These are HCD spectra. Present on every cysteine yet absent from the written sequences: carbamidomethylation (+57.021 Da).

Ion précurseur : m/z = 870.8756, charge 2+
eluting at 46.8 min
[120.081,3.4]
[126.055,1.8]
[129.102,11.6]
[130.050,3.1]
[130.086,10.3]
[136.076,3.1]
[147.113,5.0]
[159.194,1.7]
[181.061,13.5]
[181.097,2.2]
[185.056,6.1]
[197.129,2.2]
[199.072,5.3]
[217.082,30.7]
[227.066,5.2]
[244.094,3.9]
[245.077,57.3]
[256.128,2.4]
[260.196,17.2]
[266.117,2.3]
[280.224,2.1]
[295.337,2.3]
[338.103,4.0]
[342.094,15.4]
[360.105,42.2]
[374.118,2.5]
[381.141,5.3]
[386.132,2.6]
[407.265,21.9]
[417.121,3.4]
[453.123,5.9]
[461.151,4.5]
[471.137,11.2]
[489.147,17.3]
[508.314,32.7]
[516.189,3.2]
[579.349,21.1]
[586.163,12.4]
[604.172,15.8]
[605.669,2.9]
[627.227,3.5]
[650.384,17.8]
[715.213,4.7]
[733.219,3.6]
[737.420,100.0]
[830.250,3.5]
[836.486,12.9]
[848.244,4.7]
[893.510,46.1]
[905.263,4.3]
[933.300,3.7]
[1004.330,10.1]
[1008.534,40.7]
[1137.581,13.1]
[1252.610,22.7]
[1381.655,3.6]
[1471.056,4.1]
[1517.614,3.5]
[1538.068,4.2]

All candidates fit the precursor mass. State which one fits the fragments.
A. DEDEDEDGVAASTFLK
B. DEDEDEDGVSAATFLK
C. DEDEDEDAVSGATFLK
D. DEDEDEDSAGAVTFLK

Result: B, DEDEDEDGVSAATFLK.

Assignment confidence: almost certain, 99%
Labelled peaks: 120.08 (F immonium), 129.10 (y1-18), 130.09 (y1-17), 147.11 (y1), 217.08 (a2), 227.07 (b2-18), 245.08 (b2), 260.20 (y2), 342.09 (b3-18), 360.11 (b3), 374.12 (EDE internal), 407.27 (y3), 461.15 (a4), 471.14 (b4-18), 489.15 (b4), 508.31 (y4), 579.35 (y5), 586.16 (b5-18), 604.17 (b5), 650.38 (y6), 715.21 (b6-18), 733.22 (b6), 737.42 (y7), 836.49 (y8), 848.24 (b7), 893.51 (y9), 905.26 (b8), 1004.33 (b9), 1008.53 (y10), 1137.58 (y11), 1252.61 (y12), 1381.66 (y13)